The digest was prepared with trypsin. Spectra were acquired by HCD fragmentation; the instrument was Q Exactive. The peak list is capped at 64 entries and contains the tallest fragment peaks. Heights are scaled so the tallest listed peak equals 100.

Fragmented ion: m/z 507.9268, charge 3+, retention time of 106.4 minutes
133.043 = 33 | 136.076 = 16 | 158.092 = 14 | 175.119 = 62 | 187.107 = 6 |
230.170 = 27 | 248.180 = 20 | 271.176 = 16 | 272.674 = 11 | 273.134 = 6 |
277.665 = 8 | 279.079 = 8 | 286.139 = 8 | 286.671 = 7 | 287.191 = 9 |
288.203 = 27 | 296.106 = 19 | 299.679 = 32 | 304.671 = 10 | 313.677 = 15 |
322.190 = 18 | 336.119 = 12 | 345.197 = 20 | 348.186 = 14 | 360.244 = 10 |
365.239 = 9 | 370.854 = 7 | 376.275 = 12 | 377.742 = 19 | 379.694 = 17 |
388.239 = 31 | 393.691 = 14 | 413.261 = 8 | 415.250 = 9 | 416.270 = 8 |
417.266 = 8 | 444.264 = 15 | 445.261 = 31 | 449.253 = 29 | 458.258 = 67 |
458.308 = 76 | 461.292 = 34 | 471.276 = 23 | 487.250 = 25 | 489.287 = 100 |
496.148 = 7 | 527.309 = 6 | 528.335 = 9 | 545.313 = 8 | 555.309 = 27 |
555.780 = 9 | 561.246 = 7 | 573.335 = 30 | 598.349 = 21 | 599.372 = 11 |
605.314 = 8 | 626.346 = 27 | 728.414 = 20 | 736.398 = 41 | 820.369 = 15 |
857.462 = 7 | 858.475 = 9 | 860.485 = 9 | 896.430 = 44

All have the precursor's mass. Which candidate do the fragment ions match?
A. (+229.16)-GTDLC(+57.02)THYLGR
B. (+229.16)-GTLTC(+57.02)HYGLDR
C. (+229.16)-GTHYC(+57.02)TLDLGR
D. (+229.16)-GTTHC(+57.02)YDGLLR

D

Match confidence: very strong
Labelled peaks: 175.119 is y1, 288.203 is y2, 458.308 is y4, 573.335 is y5, 736.398 is y6, 896.430 is y7, 287.191 is b1, 388.239 is b2, 489.287 is b3, 626.346 is b4, 313.677 is b4++, 393.691 is b5++, 561.246 is b8++, 158.092 is y1-NH3, 271.176 is y2-NH3, 471.276 is b3-H2O, 304.671 is b4-H2O++, 360.244 is a2, 461.292 is a3, 598.349 is a4, 286.139 is internal DGL, 336.119 is internal YDG, 496.148 is internal C(+57.02)YDG, 133.043 is imm(C(cam)), 136.076 is imm(Y), 230.170 is cleaved tag